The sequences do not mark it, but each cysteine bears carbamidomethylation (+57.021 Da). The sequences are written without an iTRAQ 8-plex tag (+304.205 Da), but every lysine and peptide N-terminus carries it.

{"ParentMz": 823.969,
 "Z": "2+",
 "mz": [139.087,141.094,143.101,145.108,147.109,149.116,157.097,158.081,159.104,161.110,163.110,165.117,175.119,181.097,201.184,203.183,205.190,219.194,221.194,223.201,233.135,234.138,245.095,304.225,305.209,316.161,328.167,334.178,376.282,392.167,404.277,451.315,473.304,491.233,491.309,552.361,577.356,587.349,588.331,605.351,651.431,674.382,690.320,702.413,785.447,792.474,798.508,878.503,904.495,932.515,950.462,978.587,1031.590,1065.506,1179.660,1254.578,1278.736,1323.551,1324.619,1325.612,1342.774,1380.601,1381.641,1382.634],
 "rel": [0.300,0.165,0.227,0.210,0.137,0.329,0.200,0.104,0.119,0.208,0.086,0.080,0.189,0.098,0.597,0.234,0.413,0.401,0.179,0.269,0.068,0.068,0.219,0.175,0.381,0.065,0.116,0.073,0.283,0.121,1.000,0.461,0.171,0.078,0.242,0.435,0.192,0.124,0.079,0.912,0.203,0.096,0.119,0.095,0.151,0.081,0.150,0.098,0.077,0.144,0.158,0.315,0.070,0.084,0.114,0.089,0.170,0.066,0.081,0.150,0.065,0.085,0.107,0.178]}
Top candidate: VSNPM(ox)FVTK [confident, 99%]
Formula: C60[13C]14H123N17[15N]2O20S
Calculated mass: 1645.9323 Da
Explained intensity: 38%
Bonds covered: 6 of 8
Source protein: Uncharacterized protein (PTTT1_LOCUS52371, A0A8J9X8J5)
Species: Phaeodactylum tricornutum
Neutral mass: 1645.923 Da
Order taken from the database: P4-F6
Explained peaks: 404.277 is b1, 605.351 is b3, 451.315 is y1, 552.361 is y2, 305.209 is whole tag, 978.587 is y6-CH4SO, 376.282 is a1, 491.309 is b2, 651.431 is y3, 577.356 is a3, 473.304 is b2-H2O, 1179.660 is y8-CH4SO, 588.331 is b3-NH3

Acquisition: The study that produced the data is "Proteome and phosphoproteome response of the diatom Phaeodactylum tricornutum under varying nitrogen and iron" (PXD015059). The specimen is from Phaeodactylum tricornutum. Sample conditions: material: cells. Digestion: trypsin. The instrument in this experiment was LTQ Orbitrap Velos.